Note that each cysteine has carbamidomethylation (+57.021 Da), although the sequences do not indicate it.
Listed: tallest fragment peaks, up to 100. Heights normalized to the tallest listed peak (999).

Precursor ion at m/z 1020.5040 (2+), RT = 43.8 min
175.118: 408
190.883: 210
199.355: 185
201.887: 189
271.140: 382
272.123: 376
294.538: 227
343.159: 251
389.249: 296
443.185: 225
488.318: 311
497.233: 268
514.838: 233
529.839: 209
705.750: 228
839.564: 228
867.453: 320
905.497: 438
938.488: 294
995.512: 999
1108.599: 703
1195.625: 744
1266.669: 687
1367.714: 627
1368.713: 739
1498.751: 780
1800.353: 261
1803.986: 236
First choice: VGDAAQMTASLGASYEVLTR
How sure: 99%
Mods: none
Chemical formula: C86H142N24O31S
Precursor mass error: -2.9 ppm
Intensity explained: 72%
From protein: SusC-like TonB-dependent receptor (Fjoh_0736, A5FLZ8)
Residues: 796-815
Species: Flavobacterium johnsoniae
Neutral mass: 2038.993 Da
Order not shown by the fragments: V1-D3, A5-Q6, S14-E16, L18-T19
Annotated peaks: 175.118 = y1; 271.140 = internal AAQ; 272.123 = b3; 343.159 = b4; 389.249 = y3; 488.318 = y4; 867.453 = y7; 938.488 = y8; 995.512 = y9; 1108.599 = y10; 1195.625 = y11; 1266.669 = y12; 1367.714 = y13; 1368.713 = y13 iso1; 1498.751 = y14

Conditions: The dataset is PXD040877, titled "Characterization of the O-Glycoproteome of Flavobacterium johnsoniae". The biological source of the sample is Flavobacterium johnsoniae UW101. Experimental condition: strain: UW101; extract: SDS-PAGE gel bands, trypsin digest. The protease here was trypsin. Data were collected on Orbitrap Fusion Lumos.